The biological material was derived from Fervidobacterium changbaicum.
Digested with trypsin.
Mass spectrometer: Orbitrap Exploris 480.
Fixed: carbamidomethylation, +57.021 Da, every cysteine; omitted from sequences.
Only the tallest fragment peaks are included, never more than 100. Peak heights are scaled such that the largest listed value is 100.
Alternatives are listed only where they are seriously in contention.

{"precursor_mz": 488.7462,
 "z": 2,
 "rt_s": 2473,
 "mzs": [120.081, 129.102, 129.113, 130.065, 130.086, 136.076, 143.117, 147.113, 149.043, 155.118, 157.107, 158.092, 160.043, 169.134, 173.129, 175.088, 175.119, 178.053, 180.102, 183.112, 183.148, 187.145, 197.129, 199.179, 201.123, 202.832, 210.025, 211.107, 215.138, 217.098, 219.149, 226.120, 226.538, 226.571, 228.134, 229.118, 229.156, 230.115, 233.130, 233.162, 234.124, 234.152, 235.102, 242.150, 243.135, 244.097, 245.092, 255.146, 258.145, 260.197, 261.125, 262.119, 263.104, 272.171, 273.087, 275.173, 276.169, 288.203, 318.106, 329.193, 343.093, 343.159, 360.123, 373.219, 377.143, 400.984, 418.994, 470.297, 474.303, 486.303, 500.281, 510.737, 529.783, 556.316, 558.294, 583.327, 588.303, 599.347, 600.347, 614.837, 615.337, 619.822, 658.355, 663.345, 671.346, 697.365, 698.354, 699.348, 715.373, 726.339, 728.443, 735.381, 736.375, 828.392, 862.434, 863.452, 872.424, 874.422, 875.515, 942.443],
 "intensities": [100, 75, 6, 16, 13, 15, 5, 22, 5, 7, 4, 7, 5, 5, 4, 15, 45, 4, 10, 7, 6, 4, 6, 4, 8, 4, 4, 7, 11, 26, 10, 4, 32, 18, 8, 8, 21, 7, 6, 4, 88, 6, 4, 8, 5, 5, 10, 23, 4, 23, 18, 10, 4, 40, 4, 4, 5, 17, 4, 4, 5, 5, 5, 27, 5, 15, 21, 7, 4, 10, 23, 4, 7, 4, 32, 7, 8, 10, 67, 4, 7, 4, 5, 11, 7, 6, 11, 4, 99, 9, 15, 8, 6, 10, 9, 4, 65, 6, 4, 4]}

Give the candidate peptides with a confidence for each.
NFDNLTPR [confident, 99%]

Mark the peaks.
- y1, 175.119
- y2, 272.171
- y3, 373.219
- y4, 486.303
- y5, 600.347
- y6, 715.373
- y7, 862.434
- b2, 262.119
- b3, 377.143
- y1-H2O, 157.107
- y1-NH3, 158.092
- y2-NH3, 255.146
- y6-H2O, 697.365
- b2-NH3, 245.092
- b3-NH3, 360.123
- a2, 234.124
- internal LT-CO, 187.145
- internal LT-H2O, 197.129
- internal LT, 215.138
- internal NL, 228.134
- internal FD, 263.104
- internal DNL, 343.159
- immonium F, 120.081
- immonium R, 129.113

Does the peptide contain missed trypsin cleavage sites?
Zero.

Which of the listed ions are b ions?
b2 and b3.